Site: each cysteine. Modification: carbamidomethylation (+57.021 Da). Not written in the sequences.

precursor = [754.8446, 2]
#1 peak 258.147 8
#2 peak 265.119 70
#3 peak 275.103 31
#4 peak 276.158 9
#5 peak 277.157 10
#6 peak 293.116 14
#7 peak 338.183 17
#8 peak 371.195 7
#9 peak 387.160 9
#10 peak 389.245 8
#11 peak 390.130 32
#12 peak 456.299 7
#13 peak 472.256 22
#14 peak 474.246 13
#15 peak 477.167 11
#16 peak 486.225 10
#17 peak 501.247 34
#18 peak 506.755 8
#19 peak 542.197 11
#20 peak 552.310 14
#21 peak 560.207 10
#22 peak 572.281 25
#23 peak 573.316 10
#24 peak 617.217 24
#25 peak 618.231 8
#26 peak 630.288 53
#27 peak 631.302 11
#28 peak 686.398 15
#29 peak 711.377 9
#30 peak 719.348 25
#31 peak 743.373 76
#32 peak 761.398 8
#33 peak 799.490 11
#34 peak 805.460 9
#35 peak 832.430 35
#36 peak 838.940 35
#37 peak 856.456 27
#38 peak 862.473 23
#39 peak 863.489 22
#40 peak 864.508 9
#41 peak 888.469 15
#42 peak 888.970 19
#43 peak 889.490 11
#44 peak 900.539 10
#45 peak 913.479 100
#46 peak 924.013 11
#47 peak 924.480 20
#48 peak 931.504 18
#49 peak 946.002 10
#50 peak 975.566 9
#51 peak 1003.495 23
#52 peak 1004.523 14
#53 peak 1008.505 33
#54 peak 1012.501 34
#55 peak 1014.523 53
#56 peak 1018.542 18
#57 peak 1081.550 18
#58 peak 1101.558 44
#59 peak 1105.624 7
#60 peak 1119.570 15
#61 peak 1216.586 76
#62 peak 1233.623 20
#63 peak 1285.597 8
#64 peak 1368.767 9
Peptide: EYDSTGLLEYYR
Match probability: 90%
Mods: none; Formula: C68H97N15O24; Error: -5.6 ppm; Share of listed intensity explained: 46%; Protein's organism: Myxococcus xanthus; Measured neutral mass: 1507.675 Da
Identified fragments:
265.119 → a_2
275.103 → b_2-H2O
293.116 → b_2
338.183 → y_2
390.130 → b_3-H2O
477.167 → b_4-H2O
501.247 → y_3
630.288 → y_4
743.373 → y_5
856.456 → y_6
913.479 → y_7
1014.523 → y_8
1101.558 → y_9
1216.586 → y_10

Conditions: Sample: Myxococcus xanthus DK 1622. Recorded for this sample: strain: DK1622 background; material: cells. The peptides come from proteins digested with trypsin. Measured on Orbitrap Exploris 480 (HCD).